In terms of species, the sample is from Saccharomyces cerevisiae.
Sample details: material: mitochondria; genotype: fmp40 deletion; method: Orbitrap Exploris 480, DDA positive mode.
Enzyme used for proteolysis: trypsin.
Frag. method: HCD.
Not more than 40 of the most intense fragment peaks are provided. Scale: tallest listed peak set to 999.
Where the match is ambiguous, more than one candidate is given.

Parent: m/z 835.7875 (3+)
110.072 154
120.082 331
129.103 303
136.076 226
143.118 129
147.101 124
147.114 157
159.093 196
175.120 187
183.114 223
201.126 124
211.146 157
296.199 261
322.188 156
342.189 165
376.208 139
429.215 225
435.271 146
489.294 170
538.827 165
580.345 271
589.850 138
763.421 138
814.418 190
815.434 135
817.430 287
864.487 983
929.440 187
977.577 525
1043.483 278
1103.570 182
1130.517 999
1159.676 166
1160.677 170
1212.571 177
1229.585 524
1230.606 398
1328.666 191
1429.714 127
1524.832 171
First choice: GLEKPEPIIVTVVSNDESYLFR, confident, 99%
Molecular formula: C114H181N27O36
Precursor mass error: +9.7 ppm
Intensity explained: 70%
Cleavages seen: 13 of 21
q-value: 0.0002
Protein match: [Pyruvate dehydrogenase (acetyl-transferring)] kinase 2, mitochondrial (PKP2, P53170)
Location: 317-338
Precursor neutral mass: 2504.341 Da
Fragment ions: 175.120 y1 +R | 322.188 y2 +F | 435.271 y3 +L | 814.418 y6 +ESY | 929.440 y7 +D | 1043.483 y8 +N | 1130.517 y9 +S | 1229.585 y10 +V | 1328.666 y11 +V | 1429.714 y12 +T | 376.208 b7^2 | 864.487 b8 +I | 977.577 b9 +I | 489.294 b9^2 | 538.827 b10^2 +V | 1212.571 y10-NH3 | 1159.676 b11-H2O | 1160.677 b11-NH3 | 580.345 b11-H2O^2 | 143.118 a2 | 183.114 internal VT-H2O | 201.126 internal VT | 211.146 internal PI | 120.082 F immonium | 136.076 Y immonium